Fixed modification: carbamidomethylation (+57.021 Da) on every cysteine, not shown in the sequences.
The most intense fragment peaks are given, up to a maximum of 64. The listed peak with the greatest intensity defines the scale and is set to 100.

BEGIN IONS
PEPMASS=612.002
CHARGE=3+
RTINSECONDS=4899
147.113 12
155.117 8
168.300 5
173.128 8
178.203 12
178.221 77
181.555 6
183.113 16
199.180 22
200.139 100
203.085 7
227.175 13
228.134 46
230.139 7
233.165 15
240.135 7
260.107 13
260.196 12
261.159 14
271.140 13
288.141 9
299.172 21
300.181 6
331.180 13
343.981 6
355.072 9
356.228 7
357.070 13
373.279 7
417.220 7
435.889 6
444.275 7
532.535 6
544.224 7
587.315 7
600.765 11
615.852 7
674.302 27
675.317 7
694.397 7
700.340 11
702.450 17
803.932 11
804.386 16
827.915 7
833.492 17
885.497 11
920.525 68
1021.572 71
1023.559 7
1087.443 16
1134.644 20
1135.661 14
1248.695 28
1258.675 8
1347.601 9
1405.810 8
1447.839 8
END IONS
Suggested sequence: NLAMGVNLTSMSK[GG]ILK [secure]
Mods: a diglycine remnant of ubiquitin on K13
Explained intensity: 56%
Bonds covered: 11 of 15
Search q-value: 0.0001
Source protein: Proliferating cell nuclear antigen (PCNA, P12004)
Observed mass: 1832.984 Da
Order not fixed by the main ion series: N1-L2, M4-V6, S12-K13
Annotation: 147.113: y(1); 199.180: IL-CO internal; 200.139: a(2); 203.085: AM internal; 227.175: IL internal; 228.134: b(2); 260.107: AMG internal; 260.196: y(2); 271.140: GVN internal; 299.172: b(3); 356.228: K[GG]I internal; 373.279: y(3); 615.852: y(10)-H2O++; 694.397: y(12)-NH3++; 700.340: b(7); 702.450: y(5); 803.932: y(14)++; 833.492: y(6); 920.525: y(7); 1021.572: y(8); 1134.644: y(9); 1248.695: y(10)

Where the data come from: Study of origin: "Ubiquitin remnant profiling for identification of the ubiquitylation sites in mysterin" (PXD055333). The sample under study is from Homo sapiens. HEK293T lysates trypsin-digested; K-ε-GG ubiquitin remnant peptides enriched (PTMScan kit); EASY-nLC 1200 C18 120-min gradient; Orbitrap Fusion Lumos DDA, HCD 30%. The sample: strain: HEK293T; material: cells; genotype: mysterin RING finger and RZ finger mutant (H4014N/H4509A) overexpression; extract: K-ε-GG ubiquitin remnant peptide enrichment. Digestion of the proteins employed trypsin. Peptides were fragmented with HCD and the spectra were recorded on Orbitrap Fusion Lumos.